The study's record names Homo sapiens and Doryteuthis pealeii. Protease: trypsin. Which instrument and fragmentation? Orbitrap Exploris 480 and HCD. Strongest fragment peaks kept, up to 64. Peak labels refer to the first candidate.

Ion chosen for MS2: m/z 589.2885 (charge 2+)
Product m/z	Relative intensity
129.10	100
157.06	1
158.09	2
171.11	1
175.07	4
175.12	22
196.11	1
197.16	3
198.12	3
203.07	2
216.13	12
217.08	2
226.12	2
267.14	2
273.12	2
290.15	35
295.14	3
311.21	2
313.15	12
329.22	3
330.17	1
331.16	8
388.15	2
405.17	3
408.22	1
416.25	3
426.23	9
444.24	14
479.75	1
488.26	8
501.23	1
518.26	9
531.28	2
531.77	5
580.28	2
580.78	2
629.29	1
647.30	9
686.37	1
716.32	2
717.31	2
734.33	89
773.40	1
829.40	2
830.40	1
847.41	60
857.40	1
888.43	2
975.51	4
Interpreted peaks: y1-NH3 (158.09), a2 (175.07), y1 (175.12), int. SK-H2O (198.12), b2 (203.07), int. SK (216.13), int. SE (217.08), y2-NH3 (273.12), y2 (290.15), int. SKI-H2O (311.21), b3-H2O (313.15), int. SKI (329.22), int. ISE (330.17), b3 (331.16), y3-NH3 (388.15), y3 (405.17), a4 (416.25), b4-H2O (426.23), b4 (444.24), y8-NH3++ (479.75), y8++ (488.26), y4-NH3 (501.23), y4 (518.26), b5 (531.28), y9++ (531.77), precursor-H2O++ (580.28), precursor-NH3++ (580.78), y5-H2O (629.29), y5 (647.30), y6-H2O (716.32), y6-NH3 (717.31), y6 (734.33), b7 (773.40), y7-H2O (829.40), y7 (847.41), b8 (888.43), y8 (975.51)
Peptide: DSKISELDDR (confidence 99%)
Precursor error: +0.2 ppm
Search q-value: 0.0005
Protein: Synaptobrevin (P47194)
Residues: 66-75
Observed mass: 1176.562 Da